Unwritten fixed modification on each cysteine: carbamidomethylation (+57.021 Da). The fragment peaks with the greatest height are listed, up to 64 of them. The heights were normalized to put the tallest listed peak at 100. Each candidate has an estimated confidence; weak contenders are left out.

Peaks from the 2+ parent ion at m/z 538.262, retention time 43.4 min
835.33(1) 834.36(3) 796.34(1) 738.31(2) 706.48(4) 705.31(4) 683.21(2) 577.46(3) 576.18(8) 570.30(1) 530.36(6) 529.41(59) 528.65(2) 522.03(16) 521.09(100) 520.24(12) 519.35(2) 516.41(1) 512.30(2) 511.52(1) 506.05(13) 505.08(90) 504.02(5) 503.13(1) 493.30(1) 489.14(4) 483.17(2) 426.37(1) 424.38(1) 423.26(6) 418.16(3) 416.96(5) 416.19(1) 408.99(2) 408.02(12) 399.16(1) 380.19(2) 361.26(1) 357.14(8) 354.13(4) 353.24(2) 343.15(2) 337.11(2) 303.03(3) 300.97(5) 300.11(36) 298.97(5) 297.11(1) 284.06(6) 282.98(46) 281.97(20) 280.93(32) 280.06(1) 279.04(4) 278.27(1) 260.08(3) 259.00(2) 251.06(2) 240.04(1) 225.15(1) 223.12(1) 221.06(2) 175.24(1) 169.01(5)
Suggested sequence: QLEESWQR
Reliability: 0.90
Mods: none | Calculated mass: 1074.5094 Da | Explained intensity: 15% | Cleavages seen: 5 of 7 | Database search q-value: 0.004 | Order not shown by the fragments: Q1-L2, Q7-R8
Annotation: y2 (303.03), b3-NH3 (354.13), y3 (489.14), precursor-H2O++ (529.41), y4 (576.18), y5 (705.31), y6 (834.36), y6 isotope (835.33)

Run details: Organism: Thermaerobacillus caldiproteolyticus. Sample details: strain: 1A02591; material: culture supernatant (secretome); medium: casein medium (0.3% casein, 0.2% yeast extract, artificial seawater, pH 7.5); time: 12 h growth at 55°C; extract: TCA/acetone precipitated proteins, trypsin digest; genome: JAEILW000000000. The protein sample was treated with trypsin for digestion. These are CID spectra acquired on LTQ Orbitrap Elite. Fragment m/z values are accurate only to about 0.5.